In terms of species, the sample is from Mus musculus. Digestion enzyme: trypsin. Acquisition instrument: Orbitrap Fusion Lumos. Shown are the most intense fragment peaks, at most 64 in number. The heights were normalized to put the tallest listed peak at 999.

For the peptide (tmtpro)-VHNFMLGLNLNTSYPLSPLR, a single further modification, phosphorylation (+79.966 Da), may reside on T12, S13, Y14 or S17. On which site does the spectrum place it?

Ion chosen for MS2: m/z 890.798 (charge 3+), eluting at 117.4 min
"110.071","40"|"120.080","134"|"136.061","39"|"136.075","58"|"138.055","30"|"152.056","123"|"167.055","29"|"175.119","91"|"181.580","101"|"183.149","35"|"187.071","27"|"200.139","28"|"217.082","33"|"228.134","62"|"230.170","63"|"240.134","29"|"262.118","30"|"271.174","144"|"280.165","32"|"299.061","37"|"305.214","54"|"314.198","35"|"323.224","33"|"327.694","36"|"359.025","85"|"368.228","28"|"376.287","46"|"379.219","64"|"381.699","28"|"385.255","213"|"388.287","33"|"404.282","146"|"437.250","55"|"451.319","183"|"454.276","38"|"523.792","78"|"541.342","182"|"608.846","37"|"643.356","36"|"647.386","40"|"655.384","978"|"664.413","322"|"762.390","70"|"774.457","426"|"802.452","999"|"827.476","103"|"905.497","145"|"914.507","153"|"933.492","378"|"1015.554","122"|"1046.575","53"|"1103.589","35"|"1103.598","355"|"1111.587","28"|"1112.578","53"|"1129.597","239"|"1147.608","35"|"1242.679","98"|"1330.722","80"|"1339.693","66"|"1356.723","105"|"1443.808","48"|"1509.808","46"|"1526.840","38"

The site of modification is S17; the peptide is (tmtpro)-VHNFMLGLNLNTSYPLS(ph)PLR. On the basis of y6++ at 381.699 and y6 at 762.390, the site that fits is S17, not Y14. A fit to y6++ at 381.699 and y6 at 762.390 is obtained with S17 and not with S13. y6++ at 381.699 and y6 at 762.390 can be matched with the modification on S17, but not with it on T12.

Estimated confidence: secure, 99%
Marked peaks:
- imm(H), 110.07
- imm(F), 120.08
- imm(Y), 136.08
- y1, 175.12
- int. LN-CO, 200.14
- int. LN, 228.13
- int. NF, 262.12
- b2++, 271.17
- tag ion, 305.21
- y3-NH3, 368.23
- a1, 376.29
- y6++, 381.70
- y3, 385.26
- b1, 404.28
- y4-H3PO4, 454.28
- b6++, 523.79
- b2, 541.34
- b8++, 608.85
- b3, 655.38
- y6-H3PO4, 664.41
- y6, 762.39
- a4, 774.46
- b4, 802.45
- y7-H3PO4, 827.48
- a5, 905.50
- y8-H3PO4, 914.51
- b5, 933.49
- y9-H3PO4, 1015.55
- b6, 1046.58
- b7, 1103.60
- y10-H3PO4, 1129.60
- y11-H3PO4, 1242.68
- b9, 1330.72
- y12-H3PO4, 1356.72
- b10, 1443.81
- y14-H3PO4, 1526.84